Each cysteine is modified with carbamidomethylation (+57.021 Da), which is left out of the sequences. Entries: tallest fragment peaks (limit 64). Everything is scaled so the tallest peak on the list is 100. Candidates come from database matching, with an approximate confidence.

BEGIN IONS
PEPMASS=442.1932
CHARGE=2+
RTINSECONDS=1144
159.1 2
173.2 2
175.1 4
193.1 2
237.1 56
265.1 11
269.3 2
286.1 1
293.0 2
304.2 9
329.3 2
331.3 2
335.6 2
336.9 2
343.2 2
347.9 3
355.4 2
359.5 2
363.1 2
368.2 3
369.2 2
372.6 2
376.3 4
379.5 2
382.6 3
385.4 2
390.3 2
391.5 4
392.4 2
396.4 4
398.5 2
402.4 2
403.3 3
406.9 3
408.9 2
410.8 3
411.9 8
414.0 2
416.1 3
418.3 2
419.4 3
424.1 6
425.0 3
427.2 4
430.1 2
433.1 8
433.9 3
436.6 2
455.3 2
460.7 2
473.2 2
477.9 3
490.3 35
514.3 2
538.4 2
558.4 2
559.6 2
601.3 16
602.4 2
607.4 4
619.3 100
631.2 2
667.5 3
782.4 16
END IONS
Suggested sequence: TYEGEER - 99%
Modified residues: none
Chemical formula: C36H54N10O16
Intensity explained: 64%
Neutral mass: 882.372 Da
Order taken from the database: G4-E5
Annotation: [(175.1, "y1"), (304.2, "y2"), (490.3, "y4"), (619.3, "y5"), (782.4, "y6"), (265.1, "b2"), (473.2, "y4-NH3"), (601.3, "y5-H2O"), (237.1, "a2"), (602.4, "y5-H2O M+1")]

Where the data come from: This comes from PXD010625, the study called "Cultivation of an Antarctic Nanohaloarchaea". Conditions of this sample: run type: fraction series; organism: Candidatus Nanohaloarchaeum antarcticus with Halorubrum lacusprofundi (enrichment co-culture); material: cells (whole cell protein extract); extract: SDS-PAGE gel slice, in-gel trypsin digest; fraction: gel slice 52-95 kDa. Proteins were cut into peptides with trypsin. Acquisition instrument: Orbitrap Fusion Lumos. Expect fragment mass errors of up to 0.5 m/z.